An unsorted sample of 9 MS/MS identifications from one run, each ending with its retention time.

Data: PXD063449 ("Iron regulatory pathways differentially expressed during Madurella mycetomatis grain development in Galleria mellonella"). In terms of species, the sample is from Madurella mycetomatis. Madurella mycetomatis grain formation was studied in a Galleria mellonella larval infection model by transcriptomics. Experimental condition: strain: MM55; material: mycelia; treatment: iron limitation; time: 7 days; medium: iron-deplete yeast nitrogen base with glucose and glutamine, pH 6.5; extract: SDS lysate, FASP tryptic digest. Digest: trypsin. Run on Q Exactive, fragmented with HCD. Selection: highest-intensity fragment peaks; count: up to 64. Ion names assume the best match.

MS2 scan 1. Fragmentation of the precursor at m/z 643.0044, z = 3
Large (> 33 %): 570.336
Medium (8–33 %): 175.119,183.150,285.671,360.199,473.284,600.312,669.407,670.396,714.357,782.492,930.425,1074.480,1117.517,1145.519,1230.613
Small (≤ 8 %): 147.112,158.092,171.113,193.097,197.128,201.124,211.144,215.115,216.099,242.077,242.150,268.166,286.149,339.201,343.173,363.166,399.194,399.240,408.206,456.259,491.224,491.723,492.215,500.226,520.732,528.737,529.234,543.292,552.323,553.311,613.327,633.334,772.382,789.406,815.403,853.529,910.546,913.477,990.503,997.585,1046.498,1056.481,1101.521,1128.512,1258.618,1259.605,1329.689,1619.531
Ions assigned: {"y_1": 175.119, "y_4": 360.199, "y_5": 473.284, "y_6": 570.336, "y_6(2+)": 285.671, "y_7": 669.407, "y_8": 782.492, "y_9": 853.529, "y_10": 910.546, "y_11": 997.585, "b_2": 286.149, "b_3": 399.240, "b_4": 456.259, "b_5": 543.292, "b_6": 600.312, "b_7": 714.357, "b_8": 815.403, "b_8(2+)": 408.206, "b_9": 930.425, "b_11": 1074.480, "b_12": 1145.519, "b_13": 1258.618, "y_1-NH3": 158.092, "y_2-NH3": 215.115, "y_4-NH3": 343.173, "y_6-NH3": 553.311, "b_8-H2O(2+)": 399.194, "b_10-H2O(2+)": 500.226, "b_11-H2O": 1056.481, "b_11-H2O(2+)": 528.737, "b_11-NH3(2+)": 529.234, "b_12-NH3": 1128.512, "a_13": 1230.613, "IG internal": 171.113, "PL-CO internal": 183.150, "VP internal": 197.128, "PL internal": 211.144, "NT internal": 216.099, "GAL internal": 242.150, "PLG internal": 268.166, "PLGA internal": 339.201}
Suggested sequence: REIGSGNTDSGALVPLGAGR, confident, 99%
RT (min): 32.9

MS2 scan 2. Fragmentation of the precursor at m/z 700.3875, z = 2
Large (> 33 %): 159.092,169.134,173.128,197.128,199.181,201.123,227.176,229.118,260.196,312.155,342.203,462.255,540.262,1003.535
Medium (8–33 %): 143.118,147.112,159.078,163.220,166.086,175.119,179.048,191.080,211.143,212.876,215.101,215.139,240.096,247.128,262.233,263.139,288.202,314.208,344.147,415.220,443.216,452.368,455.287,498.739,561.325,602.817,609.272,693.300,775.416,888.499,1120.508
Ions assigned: {"y_1": 147.112, "y_2": 260.196, "y_4": 462.255, "y_5": 561.325, "y_7": 775.416, "y_8": 888.499, "y_9": 1003.535, "b_2": 201.123, "a_2": 173.128, "PVD internal": 312.155, "DID internal": 344.147, "VSDL internal": 415.220, "VDID internal": 443.216, "PVDID internal": 540.262}
Suggested sequence: SLPVDIDVVSDLK, confident, 99%
RT (min): 68.5

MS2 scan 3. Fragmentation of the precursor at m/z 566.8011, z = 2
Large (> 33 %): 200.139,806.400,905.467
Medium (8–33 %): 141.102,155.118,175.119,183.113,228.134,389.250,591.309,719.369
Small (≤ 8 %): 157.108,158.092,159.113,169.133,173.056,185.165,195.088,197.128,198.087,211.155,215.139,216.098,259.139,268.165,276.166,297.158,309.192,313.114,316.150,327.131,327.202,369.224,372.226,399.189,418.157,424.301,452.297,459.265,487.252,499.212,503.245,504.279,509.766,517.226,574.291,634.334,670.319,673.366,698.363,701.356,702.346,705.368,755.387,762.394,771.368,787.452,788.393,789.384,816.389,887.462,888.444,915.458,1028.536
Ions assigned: {"y_1": 175.119, "y_2": 276.166, "y_3": 389.250, "y_4": 504.279, "y_5": 591.309, "y_6": 719.369, "y_7": 806.400, "y_8": 905.467, "b_2": 228.134, "b_3": 327.202, "y_1-H2O": 157.108, "y_1-NH3": 158.092, "y_2-NH3": 259.139, "y_3-NH3": 372.226, "y_4-NH3": 487.252, "y_6-H2O": 701.356, "y_6-NH3": 702.346, "y_7-H2O": 788.393, "y_8-H2O": 887.462, "y_8-NH3": 888.444, "b_3-H2O": 309.192, "a_2": 200.139, "LT-H2O internal": 197.128, "SQ-H2O internal": 198.087, "LT internal": 215.139, "SQ internal": 216.098, "SDL internal": 316.150, "SQSD internal": 418.157}
Suggested sequence: NIVSQSDLTR, confident, 99%
RT (min): 25.9

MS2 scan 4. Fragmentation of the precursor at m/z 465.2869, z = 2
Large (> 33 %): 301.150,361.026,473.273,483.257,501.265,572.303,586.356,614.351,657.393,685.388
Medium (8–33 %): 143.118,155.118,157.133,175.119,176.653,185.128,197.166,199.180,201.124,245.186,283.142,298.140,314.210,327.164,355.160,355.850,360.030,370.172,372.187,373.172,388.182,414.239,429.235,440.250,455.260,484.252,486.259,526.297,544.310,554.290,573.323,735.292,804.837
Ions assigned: {"y_2": 245.186, "b_3": 301.150, "b_4": 388.182, "b_5": 501.265, "b_6": 614.351, "b_7": 685.388, "b_3-H2O": 283.142, "b_4-H2O": 370.172, "b_5-H2O": 483.257, "a_5": 473.273, "a_6": 586.356, "a_7": 657.393, "SII internal": 314.210, "GDSI internal": 373.172, "DSII internal": 429.235}
Suggested sequence: KGDSIIAIL, confident, 98%
RT (min): 59.6

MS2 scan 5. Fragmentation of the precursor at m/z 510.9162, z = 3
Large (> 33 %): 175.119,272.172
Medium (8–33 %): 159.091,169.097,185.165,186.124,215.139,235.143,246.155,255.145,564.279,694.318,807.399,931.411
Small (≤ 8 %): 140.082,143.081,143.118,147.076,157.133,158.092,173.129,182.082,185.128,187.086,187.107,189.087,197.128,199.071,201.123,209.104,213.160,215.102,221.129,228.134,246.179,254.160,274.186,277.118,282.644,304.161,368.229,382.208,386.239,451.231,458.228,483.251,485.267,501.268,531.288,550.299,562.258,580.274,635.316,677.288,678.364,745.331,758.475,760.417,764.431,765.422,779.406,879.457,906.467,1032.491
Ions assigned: {"y_1": 175.119, "y_2": 272.172, "y_6": 745.331, "y_7": 931.411, "b_2": 215.102, "b_5": 501.268, "y_1-NH3": 158.092, "y_2-H2O": 254.160, "y_2-NH3": 255.145, "b_5-H2O": 483.251, "a_2": 187.107, "GK internal": 186.124, "TGKV internal": 386.239, "immonium W": 159.091}
Suggested sequence: VDTGKVWGWDDPR, confident, 98%
RT (min): 41.0

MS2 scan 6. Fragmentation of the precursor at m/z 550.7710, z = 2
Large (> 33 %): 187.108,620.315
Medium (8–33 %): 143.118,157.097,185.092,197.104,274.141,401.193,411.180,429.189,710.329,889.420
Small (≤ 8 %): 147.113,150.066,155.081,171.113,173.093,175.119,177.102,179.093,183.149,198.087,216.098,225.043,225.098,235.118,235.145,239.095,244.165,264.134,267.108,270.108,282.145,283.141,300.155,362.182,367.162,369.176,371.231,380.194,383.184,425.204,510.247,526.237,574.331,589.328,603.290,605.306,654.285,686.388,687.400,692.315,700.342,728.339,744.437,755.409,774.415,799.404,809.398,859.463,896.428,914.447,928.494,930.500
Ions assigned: {"y_2": 187.108, "y_3": 274.141, "b_4": 429.189, "b_5": 526.237, "b_7": 728.339, "b_9": 914.447, "b_4-H2O": 411.180, "b_7-H2O": 710.329, "b_8-H2O": 809.398, "b_9-H2O": 896.428, "a_2": 177.102, "a_3": 264.134, "a_4": 401.193, "a_7": 700.342, "PTT-H2O internal": 282.145, "PTT internal": 300.155}
Suggested sequence: GFSHPTTVSPA, confident, 99%
RT (min): 23.4

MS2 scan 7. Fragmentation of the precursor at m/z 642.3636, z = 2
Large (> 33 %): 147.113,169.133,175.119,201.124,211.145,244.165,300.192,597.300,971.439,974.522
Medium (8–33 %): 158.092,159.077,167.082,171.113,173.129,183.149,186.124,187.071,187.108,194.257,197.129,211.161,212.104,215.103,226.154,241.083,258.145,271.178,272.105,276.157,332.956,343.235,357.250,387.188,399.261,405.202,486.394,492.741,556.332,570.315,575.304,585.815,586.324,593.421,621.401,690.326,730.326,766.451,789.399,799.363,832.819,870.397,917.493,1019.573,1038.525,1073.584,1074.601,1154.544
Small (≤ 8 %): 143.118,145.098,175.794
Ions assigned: {"y_1": 147.113, "y_2": 276.157, "y_3": 405.202, "y_5": 575.304, "y_6": 690.326, "y_7": 789.399, "y_8": 917.493, "y_9": 974.522, "y_10": 1073.584, "y_11(2+)": 585.815, "b_2": 211.145, "y_2-H2O": 258.145, "y_3-H2O": 387.188, "a_2": 183.149}
Suggested sequence: LPVGKVDAVEEK, confident, 99%
RT (min): 22.7

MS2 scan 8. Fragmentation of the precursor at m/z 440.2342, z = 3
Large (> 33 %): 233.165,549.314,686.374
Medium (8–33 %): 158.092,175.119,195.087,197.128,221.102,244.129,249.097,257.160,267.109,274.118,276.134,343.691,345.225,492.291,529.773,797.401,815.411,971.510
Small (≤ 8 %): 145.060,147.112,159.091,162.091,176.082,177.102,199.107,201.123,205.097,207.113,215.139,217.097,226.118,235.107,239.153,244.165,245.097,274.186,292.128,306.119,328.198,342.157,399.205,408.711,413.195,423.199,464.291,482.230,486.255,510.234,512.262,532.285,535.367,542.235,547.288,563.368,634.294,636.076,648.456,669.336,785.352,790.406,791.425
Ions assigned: {"y_1": 175.119, "y_2": 274.186, "y_3": 345.225, "y_4": 492.291, "y_5": 549.314, "y_6": 686.374, "y_6(2+)": 343.691, "y_7": 815.411, "y_9": 971.510, "y_9(2+)": 486.255, "y_10(2+)": 529.773, "y_1-NH3": 158.092, "y_2-NH3": 257.160, "y_3-NH3": 328.198, "y_5-NH3": 532.285, "y_7-H2O": 797.401, "y_7-H2O(2+)": 399.205, "a_2": 233.165, "SG internal": 145.060, "GF-CO internal": 177.102, "HG internal": 195.087, "GF internal": 205.097, "FS-CO internal": 207.113, "FS-H2O internal": 217.097, "SGV-H2O internal": 226.118, "FS internal": 235.107, "SGV internal": 244.129, "EH-H2O internal": 249.097, "EH internal": 267.109, "FSG-H2O internal": 274.118, "GFA internal": 276.134, "FSG internal": 292.128, "HGF internal": 342.157, "HGFA internal": 413.195, "GVEH internal": 423.199}
Suggested sequence: LFSGVEHGFAVR, confident, 99%
RT (min): 36.3

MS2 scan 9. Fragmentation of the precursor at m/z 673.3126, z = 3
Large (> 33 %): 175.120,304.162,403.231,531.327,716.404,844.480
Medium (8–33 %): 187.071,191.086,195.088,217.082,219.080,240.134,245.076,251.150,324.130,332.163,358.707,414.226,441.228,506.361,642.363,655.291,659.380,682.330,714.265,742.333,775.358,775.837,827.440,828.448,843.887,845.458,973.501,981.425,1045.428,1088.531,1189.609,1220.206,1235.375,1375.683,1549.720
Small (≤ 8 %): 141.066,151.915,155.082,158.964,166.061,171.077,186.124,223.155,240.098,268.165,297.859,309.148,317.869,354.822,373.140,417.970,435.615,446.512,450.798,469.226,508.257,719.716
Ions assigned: {"y_1": 175.120, "y_2": 304.162, "y_3": 403.231, "y_4": 531.327, "y_5": 659.380, "y_6": 716.404, "y_6(2+)": 358.707, "y_8": 973.501, "y_9": 1088.531, "y_12(2+)": 682.330, "y_14": 1549.720, "y_14(2+)": 775.358, "y_15(2+)": 843.887, "b_2": 219.080, "b_3": 332.163, "b_4": 469.226, "b_6": 655.291, "b_7": 742.333, "b_10": 1045.428, "y_5-NH3": 642.363, "y_7-NH3": 827.440, "y_7-NH3(2+)": 414.226, "b_2-CH4SO": 155.082, "b_3-CH4SO": 268.165, "b_10-CH4SO": 981.425, "a_2": 191.086, "a_4": 441.228, "GE internal": 187.071, "HG internal": 195.088, "ES internal": 217.082, "LH-CO internal": 223.155, "DE internal": 245.076, "LH internal": 251.150, "HGE internal": 324.130}
Suggested sequence: M[Oxidation]ALHGESSTDEQGQKVER, confident, 99%
RT (min): 17.9